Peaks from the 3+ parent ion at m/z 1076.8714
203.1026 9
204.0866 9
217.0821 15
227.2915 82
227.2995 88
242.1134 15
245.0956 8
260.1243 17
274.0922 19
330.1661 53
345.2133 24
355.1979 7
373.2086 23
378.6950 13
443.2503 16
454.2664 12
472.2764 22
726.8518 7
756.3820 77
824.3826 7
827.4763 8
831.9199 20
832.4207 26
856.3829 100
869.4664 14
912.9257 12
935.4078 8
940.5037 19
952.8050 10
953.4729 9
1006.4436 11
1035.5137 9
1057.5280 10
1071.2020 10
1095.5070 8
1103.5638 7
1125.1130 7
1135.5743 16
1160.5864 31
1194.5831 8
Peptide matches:
#1 TTGIVLDSGDGVTHNVPIYEGYALP(+15.99)HAIM(+15.99)R (0.65)
#2 TTGIVLDSGDGVTHNVPIYEGYALPH(+15.99)AIM(+15.99)R (0.05)
#3 other (0.30)
The doubt is over which residue is modified.
Measured neutral mass: 3227.592 Da
Marked peaks (first sequence): 203.1026 -> b2+ | 242.1134 -> b3-H2O+ | 260.1243 -> b3+ | 345.2133 -> a4+ | 355.1979 -> b4-H2O+ | 373.2086 -> b4+ | 378.6950 -> y6++ | 454.2664 -> b5-H2O+ | 472.2764 -> b5+ | 726.8518 -> y12++ | 756.3820 -> y6+ | 831.9199 -> y14++ | 832.4207 -> b17++ | 869.4664 -> y7+ | 940.5037 -> y8+ | 1057.5280 -> y18++ | 1071.2020 -> precursor-NH3+++ | 1103.5638 -> y9+ | 1135.5743 -> y20++ | 1160.5864 -> y10+

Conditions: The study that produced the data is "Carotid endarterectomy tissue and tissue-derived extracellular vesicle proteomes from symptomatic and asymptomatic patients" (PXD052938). Organism of origin: Homo sapiens. The peptides come from proteins digested with trypsin. MS2 spectra: HCD, acquired on Orbitrap Exploris 480.